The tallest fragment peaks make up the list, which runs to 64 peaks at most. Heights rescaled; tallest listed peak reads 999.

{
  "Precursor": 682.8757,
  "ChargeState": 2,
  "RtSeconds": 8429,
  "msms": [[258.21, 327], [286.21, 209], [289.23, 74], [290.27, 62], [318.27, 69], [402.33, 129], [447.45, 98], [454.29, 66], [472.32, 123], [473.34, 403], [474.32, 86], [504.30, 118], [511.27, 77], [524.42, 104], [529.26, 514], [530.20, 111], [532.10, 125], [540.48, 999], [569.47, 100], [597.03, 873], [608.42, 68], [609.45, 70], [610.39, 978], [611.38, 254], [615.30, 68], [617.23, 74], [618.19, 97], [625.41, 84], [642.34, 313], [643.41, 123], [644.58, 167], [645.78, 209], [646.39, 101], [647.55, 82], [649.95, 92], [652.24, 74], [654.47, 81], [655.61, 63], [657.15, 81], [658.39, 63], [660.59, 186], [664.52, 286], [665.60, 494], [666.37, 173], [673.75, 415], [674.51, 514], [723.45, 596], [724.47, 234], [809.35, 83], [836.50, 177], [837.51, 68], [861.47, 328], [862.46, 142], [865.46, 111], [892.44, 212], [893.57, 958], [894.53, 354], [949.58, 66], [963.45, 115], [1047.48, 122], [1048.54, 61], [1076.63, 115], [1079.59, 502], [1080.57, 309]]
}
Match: [Carbamidomethyl]-DLWGLIHAINR
Probability: 70%
Observed mass: 1363.737 Da
Interpreted peaks: {"y9²⁺": 540.48, "y5": 610.39, "y8": 893.57, "y10²⁺": 597.03, "y6": 723.45, "b4": 529.26, "y9": 1079.59, "precursor-H2O²⁺": 673.75, "y4": 473.34, "y8 13C": 894.53, "a2": 258.21, "b5": 642.34, "y9 13C": 1080.57, "y5 13C": 611.38, "y6 13C": 724.47, "b7": 892.44, "b2": 286.21, "y7": 836.50, "y3": 402.33, "b3": 472.32, "b5 13C": 643.41, "b8": 963.45, "b9": 1076.63, "b4 13C": 530.20, "y8²⁺": 447.45, "y4 13C": 474.32, "b4-H2O": 511.27, "y2": 289.23, "y7 13C": 837.51, "b3-H2O": 454.29}

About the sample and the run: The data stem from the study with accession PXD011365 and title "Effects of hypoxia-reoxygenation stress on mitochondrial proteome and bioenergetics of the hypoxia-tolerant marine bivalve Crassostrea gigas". Species sampled: Magallana gigas. Experimental condition: material: gill mitochondria; extract: phosphoprotein-enriched mitochondrial proteins. Protein digestion was performed with trypsin. Which fragmentation method? CID. MS2 resolution: low (0.5 m/z tolerance).